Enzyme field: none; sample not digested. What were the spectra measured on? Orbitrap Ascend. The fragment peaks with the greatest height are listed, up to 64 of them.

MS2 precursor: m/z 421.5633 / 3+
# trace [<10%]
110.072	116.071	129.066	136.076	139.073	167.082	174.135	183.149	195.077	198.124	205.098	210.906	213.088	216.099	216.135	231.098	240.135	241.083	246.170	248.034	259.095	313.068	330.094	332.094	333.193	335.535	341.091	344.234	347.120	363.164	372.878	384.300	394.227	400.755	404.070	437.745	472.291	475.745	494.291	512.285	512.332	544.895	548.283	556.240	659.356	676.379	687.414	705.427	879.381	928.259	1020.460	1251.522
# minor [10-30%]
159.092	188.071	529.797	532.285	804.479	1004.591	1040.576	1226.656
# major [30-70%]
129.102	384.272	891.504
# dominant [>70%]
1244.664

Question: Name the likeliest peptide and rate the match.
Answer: EELSKKSQKW, 99%

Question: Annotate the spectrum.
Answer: 159.092 [imm(W)]; 205.098 [y1]; 231.098 [a2]; 241.083 [b2-18]; 259.095 [b2]; 333.193 [y2]; 335.535 [y8^3+]; 394.227 [y6-17^2+]; 437.745 [y7-17^2+]; 472.291 [int KKSQ]; 494.291 [y8-17^2+]; 529.797 [b9^2+]; 548.283 [y4]; 659.356 [y5-17]; 676.379 [y5]; 804.479 [y6]; 891.504 [y7]; 1004.591 [y8]; 1040.576 [b9-18]